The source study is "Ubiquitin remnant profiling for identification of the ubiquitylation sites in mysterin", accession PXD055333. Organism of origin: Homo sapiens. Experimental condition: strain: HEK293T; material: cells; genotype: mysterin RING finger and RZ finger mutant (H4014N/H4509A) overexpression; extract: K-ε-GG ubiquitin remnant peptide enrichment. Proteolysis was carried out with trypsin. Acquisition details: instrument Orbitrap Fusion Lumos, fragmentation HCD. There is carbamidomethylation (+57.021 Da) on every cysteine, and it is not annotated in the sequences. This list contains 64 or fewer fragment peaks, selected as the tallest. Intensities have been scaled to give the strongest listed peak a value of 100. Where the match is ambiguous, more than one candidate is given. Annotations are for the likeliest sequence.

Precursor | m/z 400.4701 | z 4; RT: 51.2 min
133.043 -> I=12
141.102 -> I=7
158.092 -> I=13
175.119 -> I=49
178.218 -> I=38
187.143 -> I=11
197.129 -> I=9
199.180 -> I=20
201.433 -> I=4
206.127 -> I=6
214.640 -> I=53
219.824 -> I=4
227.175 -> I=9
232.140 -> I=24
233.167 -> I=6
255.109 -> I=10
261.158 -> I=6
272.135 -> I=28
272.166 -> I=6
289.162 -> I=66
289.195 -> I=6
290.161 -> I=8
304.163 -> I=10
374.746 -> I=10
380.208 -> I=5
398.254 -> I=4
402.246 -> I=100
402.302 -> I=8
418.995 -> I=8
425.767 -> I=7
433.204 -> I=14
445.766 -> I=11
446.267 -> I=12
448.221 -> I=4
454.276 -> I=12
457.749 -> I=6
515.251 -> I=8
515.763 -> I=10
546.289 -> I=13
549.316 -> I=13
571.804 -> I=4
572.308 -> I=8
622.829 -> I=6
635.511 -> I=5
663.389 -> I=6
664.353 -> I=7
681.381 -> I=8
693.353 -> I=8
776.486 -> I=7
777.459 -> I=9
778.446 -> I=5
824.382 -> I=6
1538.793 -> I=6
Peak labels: y1 = 175.119, y2 = 289.162, y3 = 402.246, y4 = 549.316, b2 = 227.175, b5 = 663.389, b6 = 776.486, b7^2+ = 445.766, y1-NH3 = 158.092, y2-NH3 = 272.135, a2 = 199.180, internal FI-CO = 233.167, internal FI = 261.158, imm(C(cam)) = 133.043, b7^2+ isotope = 446.267
Peptide call: ILK[GG]HGINCFINR 99%
Modified residues: a diglycine remnant of ubiquitin on K3; Chemical formula: C70H115N23O18S; Share of listed intensity explained: 48%; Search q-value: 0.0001; Protein's organism: Homo sapiens; Residues whose order the peaks leave open: K3-G5